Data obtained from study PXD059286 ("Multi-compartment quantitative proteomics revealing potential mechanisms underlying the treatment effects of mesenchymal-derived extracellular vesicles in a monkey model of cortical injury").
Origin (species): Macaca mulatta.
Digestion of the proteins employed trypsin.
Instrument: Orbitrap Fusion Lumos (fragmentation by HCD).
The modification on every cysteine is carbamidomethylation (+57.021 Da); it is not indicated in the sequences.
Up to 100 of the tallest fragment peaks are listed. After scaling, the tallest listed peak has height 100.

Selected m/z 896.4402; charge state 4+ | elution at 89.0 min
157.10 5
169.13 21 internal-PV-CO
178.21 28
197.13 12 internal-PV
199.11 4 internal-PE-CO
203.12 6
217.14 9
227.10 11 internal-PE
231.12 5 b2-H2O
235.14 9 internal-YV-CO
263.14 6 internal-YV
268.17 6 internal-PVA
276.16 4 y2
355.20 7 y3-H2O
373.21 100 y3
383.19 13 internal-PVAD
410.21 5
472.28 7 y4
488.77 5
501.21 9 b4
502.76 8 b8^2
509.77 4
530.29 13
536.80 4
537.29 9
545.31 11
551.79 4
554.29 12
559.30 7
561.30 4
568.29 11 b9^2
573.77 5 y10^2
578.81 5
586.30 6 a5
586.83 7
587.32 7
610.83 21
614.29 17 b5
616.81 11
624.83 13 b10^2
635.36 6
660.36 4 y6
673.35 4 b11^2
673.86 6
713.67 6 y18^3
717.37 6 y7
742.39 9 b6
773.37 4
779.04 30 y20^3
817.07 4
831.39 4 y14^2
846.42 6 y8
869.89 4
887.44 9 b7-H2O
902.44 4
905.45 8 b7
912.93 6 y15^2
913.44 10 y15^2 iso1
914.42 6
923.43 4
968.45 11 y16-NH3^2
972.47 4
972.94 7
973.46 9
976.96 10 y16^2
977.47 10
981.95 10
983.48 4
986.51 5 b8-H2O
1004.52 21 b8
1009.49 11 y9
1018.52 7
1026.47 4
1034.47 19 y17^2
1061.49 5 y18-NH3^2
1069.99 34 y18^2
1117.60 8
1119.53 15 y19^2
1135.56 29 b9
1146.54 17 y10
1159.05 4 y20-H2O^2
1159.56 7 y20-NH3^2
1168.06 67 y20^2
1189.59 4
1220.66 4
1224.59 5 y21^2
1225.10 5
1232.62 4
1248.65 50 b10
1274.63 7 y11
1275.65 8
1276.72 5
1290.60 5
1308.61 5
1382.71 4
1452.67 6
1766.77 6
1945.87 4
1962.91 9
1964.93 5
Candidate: FTDHLKYVMLPVADQYNCIKHYEGSTVPEK [99%]
PTMs: only the fixed ones
Molecular formula: C162H244N40O48S2
Share of listed intensity explained: 66%
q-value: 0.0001
Neutral mass: 3581.732 Da